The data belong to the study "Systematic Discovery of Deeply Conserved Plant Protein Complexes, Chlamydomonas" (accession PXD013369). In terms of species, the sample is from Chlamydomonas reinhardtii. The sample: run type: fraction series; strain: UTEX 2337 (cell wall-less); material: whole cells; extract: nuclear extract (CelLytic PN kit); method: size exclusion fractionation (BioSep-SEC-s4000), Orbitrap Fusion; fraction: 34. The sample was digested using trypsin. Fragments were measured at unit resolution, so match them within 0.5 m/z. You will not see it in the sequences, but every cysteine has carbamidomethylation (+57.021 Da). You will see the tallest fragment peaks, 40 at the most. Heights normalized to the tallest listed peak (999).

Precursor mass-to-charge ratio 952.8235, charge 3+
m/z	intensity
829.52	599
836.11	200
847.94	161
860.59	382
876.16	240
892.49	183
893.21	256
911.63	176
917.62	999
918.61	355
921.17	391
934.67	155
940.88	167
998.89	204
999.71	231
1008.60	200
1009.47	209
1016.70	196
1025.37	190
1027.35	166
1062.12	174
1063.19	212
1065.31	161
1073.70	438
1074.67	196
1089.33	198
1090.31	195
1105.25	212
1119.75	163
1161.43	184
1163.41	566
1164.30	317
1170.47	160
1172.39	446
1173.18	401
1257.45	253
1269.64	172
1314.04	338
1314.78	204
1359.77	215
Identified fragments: 860.59 [y8], 917.62 [y9 +G], 1016.70 [y10 +V], 1073.70 [y11 +G], 893.21 [y18(2+)], 1257.45 [y25(2+)], 1314.04 [y26(2+) +I], 892.49 [b17(2+)], 921.17 [b18(2+) +G], 1063.19 [b22(2+)], 1119.75 [b23(2+) +L], 1170.47 [b24(2+) +T], 918.61 [y9 M+1], 1074.67 [y11 M+1]
Ranked matches: {"MVIGNDTQGRPVTADDLGVGGALTVLMR": "90%"}
PTMs: none; Chemical formula: C120H206N36O40S2; Mass error: -5.1 ppm; Explained intensity: 42%; Cleavages seen: 10 of 27; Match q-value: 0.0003; Neutral mass: 2855.449 Da